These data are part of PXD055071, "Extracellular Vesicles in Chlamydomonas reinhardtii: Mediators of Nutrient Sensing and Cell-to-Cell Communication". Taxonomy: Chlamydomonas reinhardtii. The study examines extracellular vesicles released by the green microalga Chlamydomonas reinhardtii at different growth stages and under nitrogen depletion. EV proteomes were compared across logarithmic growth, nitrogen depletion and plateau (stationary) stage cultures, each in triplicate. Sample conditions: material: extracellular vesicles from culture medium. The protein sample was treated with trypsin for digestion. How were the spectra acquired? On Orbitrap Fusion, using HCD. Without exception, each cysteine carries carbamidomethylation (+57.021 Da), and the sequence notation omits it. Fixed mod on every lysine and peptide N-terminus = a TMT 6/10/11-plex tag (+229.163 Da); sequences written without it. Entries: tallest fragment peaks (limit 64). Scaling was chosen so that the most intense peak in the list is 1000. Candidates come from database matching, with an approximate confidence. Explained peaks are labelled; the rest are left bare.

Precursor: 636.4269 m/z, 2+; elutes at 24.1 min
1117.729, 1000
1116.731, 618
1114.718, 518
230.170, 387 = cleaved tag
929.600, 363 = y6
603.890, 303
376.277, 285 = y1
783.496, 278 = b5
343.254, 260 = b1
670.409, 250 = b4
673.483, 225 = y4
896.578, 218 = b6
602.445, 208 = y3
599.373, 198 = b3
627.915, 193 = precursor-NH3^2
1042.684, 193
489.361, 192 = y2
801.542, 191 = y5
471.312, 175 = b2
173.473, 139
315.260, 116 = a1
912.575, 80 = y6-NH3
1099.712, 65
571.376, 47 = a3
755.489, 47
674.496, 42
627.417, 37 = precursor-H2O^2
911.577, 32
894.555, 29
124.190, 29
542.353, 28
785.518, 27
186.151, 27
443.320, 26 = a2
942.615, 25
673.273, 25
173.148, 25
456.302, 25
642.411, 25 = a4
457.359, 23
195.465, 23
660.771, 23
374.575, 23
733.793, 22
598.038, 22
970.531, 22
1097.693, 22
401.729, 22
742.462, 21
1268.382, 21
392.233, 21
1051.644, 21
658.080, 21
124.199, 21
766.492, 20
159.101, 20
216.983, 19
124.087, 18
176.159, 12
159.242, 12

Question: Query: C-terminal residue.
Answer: Lysine (K).

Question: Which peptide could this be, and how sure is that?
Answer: LQQALLK, probability 99%

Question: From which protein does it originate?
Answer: Ion transport domain-containing protein (CHLRE_09g390578v5, A0A2K3DE40), residues 1126 to 1132.

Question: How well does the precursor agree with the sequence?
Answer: The deviation from the calculated m/z of 636.4262 is +1.1 ppm.

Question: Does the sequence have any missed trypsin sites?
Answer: None.

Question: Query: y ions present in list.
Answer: y1, y2, y3, y4, y5 and y6.